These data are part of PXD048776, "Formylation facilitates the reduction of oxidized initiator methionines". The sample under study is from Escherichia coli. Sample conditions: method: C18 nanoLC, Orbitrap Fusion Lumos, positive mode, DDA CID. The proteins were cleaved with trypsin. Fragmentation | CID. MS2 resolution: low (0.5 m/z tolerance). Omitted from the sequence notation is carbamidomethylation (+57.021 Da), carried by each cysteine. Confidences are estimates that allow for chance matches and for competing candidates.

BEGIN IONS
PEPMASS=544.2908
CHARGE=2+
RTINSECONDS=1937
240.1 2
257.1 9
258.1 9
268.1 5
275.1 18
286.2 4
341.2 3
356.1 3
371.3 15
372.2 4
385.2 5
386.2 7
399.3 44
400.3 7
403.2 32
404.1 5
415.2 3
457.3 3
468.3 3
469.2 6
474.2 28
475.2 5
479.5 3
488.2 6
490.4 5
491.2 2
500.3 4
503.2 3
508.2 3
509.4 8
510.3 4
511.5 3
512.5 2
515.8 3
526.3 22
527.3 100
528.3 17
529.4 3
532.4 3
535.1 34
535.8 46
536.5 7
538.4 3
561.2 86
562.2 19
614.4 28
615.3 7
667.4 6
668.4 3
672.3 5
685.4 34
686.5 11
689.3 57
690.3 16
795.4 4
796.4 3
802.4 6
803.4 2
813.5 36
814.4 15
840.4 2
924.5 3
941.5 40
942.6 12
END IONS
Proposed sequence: LTAIQSAQQQ
P(correct): 99%
Precursor error: +0.1 ppm
Bond coverage: 7 of 9
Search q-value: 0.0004
Species: Escherichia coli
Order not fixed by the main ion series: L1-A3
What each peak is:
275.1: y2 +QQ
403.2: y3 +Q
474.2: y4 +A
561.2: y5 +S
689.3: y6 +Q
802.4: y7 +I
286.2: b3 +LTA
399.3: b4 +I
527.3: b5 +Q
614.4: b6 +S
685.4: b7 +A
813.5: b8 +Q
941.5: b9 +Q
257.1: y2-H2O
385.2: y3-H2O
386.2: y3-NH3
457.3: y4-NH3
672.3: y6-NH3
268.1: b3-H2O
509.4: b5-H2O
667.4: b7-H2O
795.4: b8-H2O
924.5: b9-NH3
371.3: a4
535.8: parent-H2O^2
400.3: b4 13C
404.1: y3 13C
475.2: y4 13C
528.3: b5 13C
562.2: y5 13C
615.3: b6 13C
686.5: b7 13C
690.3: y6 13C
803.4: y7 13C
814.4: b8 13C
942.6: b9 13C